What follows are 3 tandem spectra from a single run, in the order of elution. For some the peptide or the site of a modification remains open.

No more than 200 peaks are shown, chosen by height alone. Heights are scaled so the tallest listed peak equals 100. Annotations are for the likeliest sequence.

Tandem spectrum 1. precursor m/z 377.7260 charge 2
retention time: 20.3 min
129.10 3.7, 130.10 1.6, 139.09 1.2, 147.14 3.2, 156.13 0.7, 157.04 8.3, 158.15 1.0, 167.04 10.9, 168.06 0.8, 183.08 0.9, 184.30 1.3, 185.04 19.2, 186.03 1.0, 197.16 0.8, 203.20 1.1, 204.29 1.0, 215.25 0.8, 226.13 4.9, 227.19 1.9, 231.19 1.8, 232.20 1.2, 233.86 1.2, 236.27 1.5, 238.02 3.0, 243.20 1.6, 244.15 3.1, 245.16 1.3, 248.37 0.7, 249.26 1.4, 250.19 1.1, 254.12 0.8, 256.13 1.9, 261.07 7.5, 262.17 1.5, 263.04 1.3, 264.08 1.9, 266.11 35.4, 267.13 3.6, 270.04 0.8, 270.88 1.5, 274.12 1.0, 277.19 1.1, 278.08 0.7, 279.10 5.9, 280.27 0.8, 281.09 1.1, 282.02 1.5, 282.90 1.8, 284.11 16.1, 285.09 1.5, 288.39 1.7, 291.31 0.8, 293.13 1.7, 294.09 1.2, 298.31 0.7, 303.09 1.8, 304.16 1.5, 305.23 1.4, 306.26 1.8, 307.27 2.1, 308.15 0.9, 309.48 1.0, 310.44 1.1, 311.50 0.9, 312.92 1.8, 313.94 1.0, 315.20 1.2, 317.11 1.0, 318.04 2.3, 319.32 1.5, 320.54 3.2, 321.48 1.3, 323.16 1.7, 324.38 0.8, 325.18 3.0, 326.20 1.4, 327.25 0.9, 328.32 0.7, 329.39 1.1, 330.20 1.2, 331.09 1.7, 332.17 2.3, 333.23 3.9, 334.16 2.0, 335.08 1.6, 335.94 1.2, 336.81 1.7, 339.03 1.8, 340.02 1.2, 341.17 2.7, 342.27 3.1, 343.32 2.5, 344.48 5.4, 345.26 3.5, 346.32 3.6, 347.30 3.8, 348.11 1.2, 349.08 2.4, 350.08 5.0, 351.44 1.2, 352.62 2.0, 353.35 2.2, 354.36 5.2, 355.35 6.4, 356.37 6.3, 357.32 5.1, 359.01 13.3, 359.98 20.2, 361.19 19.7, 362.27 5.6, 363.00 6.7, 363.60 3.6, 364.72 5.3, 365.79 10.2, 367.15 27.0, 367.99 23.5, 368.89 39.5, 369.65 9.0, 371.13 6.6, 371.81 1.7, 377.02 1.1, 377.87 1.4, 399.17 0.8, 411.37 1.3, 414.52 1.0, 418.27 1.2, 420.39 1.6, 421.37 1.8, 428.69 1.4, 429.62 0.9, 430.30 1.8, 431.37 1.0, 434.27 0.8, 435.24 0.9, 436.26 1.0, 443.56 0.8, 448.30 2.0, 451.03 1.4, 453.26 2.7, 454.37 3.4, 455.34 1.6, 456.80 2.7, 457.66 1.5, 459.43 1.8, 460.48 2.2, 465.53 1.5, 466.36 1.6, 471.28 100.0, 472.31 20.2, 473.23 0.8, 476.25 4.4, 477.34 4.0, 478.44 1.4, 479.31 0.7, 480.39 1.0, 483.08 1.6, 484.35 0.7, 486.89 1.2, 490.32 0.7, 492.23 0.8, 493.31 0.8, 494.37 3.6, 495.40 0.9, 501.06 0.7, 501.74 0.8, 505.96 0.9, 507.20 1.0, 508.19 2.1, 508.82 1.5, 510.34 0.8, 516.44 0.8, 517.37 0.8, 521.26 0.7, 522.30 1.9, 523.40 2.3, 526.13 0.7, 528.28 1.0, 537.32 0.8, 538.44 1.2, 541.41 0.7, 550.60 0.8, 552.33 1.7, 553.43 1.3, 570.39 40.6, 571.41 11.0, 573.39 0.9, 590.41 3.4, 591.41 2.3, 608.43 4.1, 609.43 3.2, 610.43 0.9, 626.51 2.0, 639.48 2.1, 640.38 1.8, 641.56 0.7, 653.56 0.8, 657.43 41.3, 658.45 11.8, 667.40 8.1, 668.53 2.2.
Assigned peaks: y1 +K (147.14) | y2 +N (261.07) | y4 +PI (471.28) | y5 +V (570.39) | y6 +S (657.43) | b2 +PS (185.04) | b3 +V (284.11) | b5 +PI (494.37) | y1-H2O (129.10) | b2-H2O (167.04) | b3-H2O (266.11) | b5-H2O (476.25) | a2 (157.04) | precursor-H2O²⁺ (368.89) | y4 isotope (472.31) | b5 isotope (495.40) | y5 isotope (571.41) | y6 isotope (658.45)
First choice: PSVPINK
Probability correct: 99%
Molecular formula: C34H59N9O10
Precursor mass error: -1.4 ppm
Cleavage: one end was not made by the enzyme

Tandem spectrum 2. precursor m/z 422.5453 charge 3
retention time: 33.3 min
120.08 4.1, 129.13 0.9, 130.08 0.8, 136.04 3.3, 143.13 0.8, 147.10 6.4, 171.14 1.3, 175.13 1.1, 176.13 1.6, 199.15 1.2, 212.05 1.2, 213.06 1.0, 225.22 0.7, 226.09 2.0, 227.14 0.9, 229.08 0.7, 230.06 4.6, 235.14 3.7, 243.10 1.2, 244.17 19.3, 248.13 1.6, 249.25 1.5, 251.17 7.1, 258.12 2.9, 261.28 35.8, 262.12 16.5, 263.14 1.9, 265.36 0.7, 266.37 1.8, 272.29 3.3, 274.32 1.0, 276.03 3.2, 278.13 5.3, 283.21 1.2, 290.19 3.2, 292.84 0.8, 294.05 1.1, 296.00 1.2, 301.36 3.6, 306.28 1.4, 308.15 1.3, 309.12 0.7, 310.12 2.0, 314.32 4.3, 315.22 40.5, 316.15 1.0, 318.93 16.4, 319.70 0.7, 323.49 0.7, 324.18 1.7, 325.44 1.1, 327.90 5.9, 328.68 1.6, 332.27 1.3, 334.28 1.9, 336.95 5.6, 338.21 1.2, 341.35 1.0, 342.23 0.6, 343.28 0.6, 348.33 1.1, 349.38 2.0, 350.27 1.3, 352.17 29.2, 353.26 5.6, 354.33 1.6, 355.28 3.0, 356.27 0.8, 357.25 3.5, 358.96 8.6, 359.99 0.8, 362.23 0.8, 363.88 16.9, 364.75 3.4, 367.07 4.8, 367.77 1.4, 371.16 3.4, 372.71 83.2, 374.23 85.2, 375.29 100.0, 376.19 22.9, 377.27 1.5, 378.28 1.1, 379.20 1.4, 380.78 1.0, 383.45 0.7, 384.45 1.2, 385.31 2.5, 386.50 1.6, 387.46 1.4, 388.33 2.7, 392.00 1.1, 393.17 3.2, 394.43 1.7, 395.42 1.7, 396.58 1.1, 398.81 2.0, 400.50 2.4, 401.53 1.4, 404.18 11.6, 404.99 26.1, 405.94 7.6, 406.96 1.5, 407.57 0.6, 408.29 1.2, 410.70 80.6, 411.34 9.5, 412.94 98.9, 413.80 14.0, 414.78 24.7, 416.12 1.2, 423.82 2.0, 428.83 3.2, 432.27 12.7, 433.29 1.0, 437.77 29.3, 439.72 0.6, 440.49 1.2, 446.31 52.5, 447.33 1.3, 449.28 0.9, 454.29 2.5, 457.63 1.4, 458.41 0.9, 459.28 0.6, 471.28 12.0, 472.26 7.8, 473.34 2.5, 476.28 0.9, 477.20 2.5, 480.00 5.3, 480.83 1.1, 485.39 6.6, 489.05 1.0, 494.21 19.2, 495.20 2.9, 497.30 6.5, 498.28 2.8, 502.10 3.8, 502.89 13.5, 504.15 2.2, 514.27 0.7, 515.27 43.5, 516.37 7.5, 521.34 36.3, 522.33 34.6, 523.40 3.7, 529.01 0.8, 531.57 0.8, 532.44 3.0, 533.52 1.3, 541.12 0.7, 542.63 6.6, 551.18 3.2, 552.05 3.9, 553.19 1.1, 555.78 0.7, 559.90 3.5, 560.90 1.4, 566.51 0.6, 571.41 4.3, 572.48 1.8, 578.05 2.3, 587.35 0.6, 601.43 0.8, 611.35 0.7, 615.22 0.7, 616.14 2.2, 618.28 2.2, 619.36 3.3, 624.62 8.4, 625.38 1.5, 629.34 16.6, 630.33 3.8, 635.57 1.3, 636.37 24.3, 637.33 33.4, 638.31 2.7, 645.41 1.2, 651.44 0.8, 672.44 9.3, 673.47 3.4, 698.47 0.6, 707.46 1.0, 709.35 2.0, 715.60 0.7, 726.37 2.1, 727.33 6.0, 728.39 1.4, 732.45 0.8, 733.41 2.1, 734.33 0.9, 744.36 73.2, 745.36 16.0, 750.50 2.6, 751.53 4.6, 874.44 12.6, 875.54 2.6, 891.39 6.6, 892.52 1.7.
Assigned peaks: y1 +K (147.10) | y2 +N(+0.98) (262.12) | y3 +I (375.29) | y4 +F (522.33) | y5 +D (637.33) | b2 +HL (251.17) | b3 +T (352.17) | b4 +Y (515.27) | b5 +N (629.34) | b5²⁺ (315.22) | b6 +D (744.36) | b6²⁺ (372.71) | b7 +F (891.39) | b7²⁺ (446.31) | b8²⁺ +I (502.89) | y2-H2O (244.17) | y3-H2O (357.25) | b4-H2O (497.30) | b6-H2O²⁺ (363.88) | b7-NH3 (874.44) | b8-NH3²⁺ or b8-H2O²⁺ (494.21) | Imm-F (120.08) | Imm-Y (136.04) | b3 isotope (353.26) | b4-H2O isotope (498.28) | b4 isotope (516.37) | y4 isotope (523.40) | b5 isotope (630.33) | y5 isotope (638.31) | b6 isotope (745.36) | b7-NH3 isotope (875.54) | b7 isotope (892.52)
First choice: HLTYNDFIN(+0.98)K
Probability correct: 90%
Alternatives: HLTYNDFINK as its M+1 isotope (10%)
The 1 Da shift has two readings: isotope or deamidation.
Molecular formula: C58H84N14O18
Precursor mass error: +4.2 ppm

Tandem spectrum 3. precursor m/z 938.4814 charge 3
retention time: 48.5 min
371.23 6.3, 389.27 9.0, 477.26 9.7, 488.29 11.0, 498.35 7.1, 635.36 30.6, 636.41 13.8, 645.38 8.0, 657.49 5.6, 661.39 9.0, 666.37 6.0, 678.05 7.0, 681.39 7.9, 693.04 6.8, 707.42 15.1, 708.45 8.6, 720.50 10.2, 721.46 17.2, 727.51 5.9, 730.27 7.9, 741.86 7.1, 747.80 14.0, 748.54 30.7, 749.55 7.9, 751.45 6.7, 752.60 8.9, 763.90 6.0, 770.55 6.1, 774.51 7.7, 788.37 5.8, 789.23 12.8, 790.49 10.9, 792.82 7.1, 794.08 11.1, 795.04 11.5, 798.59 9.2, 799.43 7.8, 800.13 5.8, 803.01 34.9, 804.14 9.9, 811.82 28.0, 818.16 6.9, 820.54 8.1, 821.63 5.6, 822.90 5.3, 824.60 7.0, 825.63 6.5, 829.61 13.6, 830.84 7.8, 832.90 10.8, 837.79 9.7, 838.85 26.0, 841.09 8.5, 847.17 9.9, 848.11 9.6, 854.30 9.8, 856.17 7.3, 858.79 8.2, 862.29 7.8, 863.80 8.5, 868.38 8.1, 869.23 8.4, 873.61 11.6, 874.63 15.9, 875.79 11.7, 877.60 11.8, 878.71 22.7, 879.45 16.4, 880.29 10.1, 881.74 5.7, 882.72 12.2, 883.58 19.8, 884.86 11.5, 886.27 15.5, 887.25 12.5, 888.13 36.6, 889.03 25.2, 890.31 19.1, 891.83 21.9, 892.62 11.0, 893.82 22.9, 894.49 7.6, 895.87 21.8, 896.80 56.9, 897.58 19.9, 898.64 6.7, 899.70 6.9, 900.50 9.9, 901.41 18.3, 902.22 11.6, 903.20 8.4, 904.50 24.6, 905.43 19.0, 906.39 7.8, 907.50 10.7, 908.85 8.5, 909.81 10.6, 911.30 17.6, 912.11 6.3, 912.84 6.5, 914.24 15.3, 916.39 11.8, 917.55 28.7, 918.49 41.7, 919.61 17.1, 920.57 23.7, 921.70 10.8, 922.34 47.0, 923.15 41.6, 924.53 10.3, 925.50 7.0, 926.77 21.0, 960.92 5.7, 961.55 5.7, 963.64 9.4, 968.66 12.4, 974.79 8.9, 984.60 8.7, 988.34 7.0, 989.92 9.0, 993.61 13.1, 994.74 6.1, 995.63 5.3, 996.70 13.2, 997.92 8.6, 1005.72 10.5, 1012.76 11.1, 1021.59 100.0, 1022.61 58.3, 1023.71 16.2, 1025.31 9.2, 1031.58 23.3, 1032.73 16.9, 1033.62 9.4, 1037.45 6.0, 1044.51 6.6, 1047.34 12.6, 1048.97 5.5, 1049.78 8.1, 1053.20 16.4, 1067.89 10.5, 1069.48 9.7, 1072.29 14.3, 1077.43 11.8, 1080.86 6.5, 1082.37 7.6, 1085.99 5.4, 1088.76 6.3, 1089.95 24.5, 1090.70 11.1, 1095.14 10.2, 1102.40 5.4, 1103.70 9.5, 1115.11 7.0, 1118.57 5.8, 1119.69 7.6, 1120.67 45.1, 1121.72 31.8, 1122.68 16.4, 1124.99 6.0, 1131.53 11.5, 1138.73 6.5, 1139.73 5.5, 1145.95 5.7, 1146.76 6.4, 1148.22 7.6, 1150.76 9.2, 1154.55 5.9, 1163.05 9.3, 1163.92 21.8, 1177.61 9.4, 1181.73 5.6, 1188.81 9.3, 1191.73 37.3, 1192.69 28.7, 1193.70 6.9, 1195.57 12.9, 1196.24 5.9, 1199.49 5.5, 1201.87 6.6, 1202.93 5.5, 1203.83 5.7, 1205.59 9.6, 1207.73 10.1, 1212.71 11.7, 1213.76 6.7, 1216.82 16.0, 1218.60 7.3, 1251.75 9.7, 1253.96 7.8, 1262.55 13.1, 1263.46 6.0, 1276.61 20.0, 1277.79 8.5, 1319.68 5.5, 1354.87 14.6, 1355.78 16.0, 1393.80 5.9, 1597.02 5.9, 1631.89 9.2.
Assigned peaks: y3 +VDR (389.27) | y4 +V (488.29) | y5 +F (635.36) | y6 +I (748.54) | y7 +E (877.60) | y9 +SG (1021.59) | y10 +V (1120.67) | y11 +A (1191.73) | y12²⁺ +Y (678.05) | y22²⁺ (1212.71) | y23²⁺ +K (1276.61) | b6 (661.39) | b8 +QE (918.49) | b9 +L (1031.58) | b10 +G (1088.76) | b12²⁺ +QN(+0.98) (666.37) | b16²⁺ (896.80) | b21²⁺ (1163.92) | y3-H2O (371.23) | y8-NH3 (917.55) | b14-H2O²⁺ (803.01) | b16-H2O²⁺ (888.13) | y5 isotope (636.41) | y6 isotope (749.55) | b8 isotope (919.61) | y9 isotope (1022.61) | b9 isotope (1032.73) | y10 isotope (1121.72) | y11 isotope (1192.69)
First choice: NFKGTIQELGQN(+0.98)QYAVSGEIFVVDR
Probability correct: 40%
Alternatives: NFKGTIQELGQNQYAVSGEIFVVDR as its M+1 isotope (35%); NFKGTIQELGQNQ(+0.98)YAVSGEIFVVDR (10%); NFKGTIQELGQ(+0.98)NQYAVSGEIFVVDR (5%)
The 1 Da shift has two readings: isotope or deamidation.

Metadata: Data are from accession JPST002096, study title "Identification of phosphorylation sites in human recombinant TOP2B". Sample: Homo sapiens. Recorded for this sample: strain: HEK293 (protein source); material: recombinant deubiquitinated TOP2B protein, gel band; treatment: none (ERK storage buffer); method: nano C18 LC-MS/MS, LTQ-Orbitrap Velos Pro, CID top-10. Enzyme used for proteolysis: trypsin. MS/MS fragmentation: CID. The fragment scans are low resolution (about ±0.5 m/z).